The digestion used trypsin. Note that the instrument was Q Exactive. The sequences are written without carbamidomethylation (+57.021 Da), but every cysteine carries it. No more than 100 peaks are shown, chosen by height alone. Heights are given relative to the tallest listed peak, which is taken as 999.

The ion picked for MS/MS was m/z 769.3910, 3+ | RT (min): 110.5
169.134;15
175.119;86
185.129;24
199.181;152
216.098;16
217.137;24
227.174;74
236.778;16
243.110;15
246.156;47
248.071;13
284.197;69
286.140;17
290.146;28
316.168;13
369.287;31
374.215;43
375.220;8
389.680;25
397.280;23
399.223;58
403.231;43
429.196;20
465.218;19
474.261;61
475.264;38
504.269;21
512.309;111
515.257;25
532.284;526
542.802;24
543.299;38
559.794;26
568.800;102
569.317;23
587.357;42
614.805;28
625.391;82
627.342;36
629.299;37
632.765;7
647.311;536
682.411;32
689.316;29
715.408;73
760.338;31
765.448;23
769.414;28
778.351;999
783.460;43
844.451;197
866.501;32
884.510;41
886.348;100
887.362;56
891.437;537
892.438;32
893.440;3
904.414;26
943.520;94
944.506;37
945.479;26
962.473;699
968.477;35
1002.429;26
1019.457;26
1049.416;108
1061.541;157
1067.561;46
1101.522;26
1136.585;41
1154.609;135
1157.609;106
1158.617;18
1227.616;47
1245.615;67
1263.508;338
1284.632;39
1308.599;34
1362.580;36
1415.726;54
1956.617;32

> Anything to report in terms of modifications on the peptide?
No, none.

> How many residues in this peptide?
22 residues in total.

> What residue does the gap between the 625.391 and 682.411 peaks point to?
Subtraction gives 57.020, which matches the residue mass of glycine (G) (57.021).

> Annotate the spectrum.
175.119: y1, 246.156: y2, 374.215: y3, 532.284: y5, 647.311: y6, 778.351: y7, 389.680: y7 2+, 891.437: y8, 962.473: y9, 1061.541: y10, 1308.599: y12, 227.174: b2, 284.197: b3, 397.280: b4, 512.309: b5, 625.391: b6, 682.411: b7, 783.460: b8, 884.510: b9, 1245.615: b12, 1415.726: b14, 515.257: y5-NH3, 629.299: y6-H2O, 760.338: y7-H2O, 765.448: b8-H2O, 866.501: b9-H2O, 199.181: a2, 369.287: a4, 185.129: internal AI, 216.098: internal TN, 248.071: internal SC, 286.140: internal GID, 316.168: internal AIM, 399.223: internal IGID, 375.220: y3 iso1, 892.438: y8 iso1, 893.440: y8 iso2

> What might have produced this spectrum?
IIGIDLGTTNSCVAIMDGTQAR
Confidence: 99%
Could also be: none
Probable co-eluting peptide: RYYGGCEYVDVVEQLAIDR (3+, m/z 769.04): 290.146: y2, 403.231: y3, 715.408: y6, 844.451: y7, 886.348: b7, 943.520: y8, 1049.416: b8, 1157.609: y10, 1263.508: b10, 1362.580: b11